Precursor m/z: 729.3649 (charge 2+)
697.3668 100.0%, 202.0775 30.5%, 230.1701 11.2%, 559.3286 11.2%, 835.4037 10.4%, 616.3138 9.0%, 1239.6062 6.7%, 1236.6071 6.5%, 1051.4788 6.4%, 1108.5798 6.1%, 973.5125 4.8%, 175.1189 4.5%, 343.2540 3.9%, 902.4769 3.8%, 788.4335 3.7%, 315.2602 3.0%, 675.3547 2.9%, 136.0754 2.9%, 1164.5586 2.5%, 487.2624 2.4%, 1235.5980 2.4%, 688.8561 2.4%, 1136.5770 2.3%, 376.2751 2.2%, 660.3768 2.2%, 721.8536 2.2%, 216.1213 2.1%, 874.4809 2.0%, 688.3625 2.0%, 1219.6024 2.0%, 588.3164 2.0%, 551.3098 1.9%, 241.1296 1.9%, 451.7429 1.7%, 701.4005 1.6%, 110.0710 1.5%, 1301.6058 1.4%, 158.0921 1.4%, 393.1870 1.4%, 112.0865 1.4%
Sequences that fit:
1. (tmt)-LTDTQNAYM(ox)R (99%)
Molecular formula: C58[13C]4H101N16[15N]O21S; Theoretical neutral mass: 1456.7183 Da; Share of listed intensity explained: 67%; Bond coverage: 8 of 9; Precursor neutral mass: 1456.715 Da; Cleavage: one end was not made by the enzyme; Order not fixed by the main ion series: T2-D3
Labelled peaks:
- y1, 175.1189
- b1, 343.2540
- b3, 559.3286
- b4, 660.3768
- b5, 788.4335
- b6, 902.4769
- b7, 973.5125
- b8, 1136.5770
- y1-NH3, 158.0921
- y7-CH4SO, 835.4037
- y9-CH4SO, 1051.4788
- a1, 315.2602
- a6, 874.4809
- a8, 1108.5798
- precursor-CH4SO++, 697.3668
- imm. R-NH3, 112.0865
- imm. Y, 136.0754
- tag ion, 230.1701

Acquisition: Origin (species): Chryseobacterium sp. P567. Sample conditions: strain: WX1; material: cells; time: 24 h; medium: doxycycline degradation medium. Protease: trypsin. Mass spectrometer: Orbitrap Exploris 480. Fragmentation method: HCD.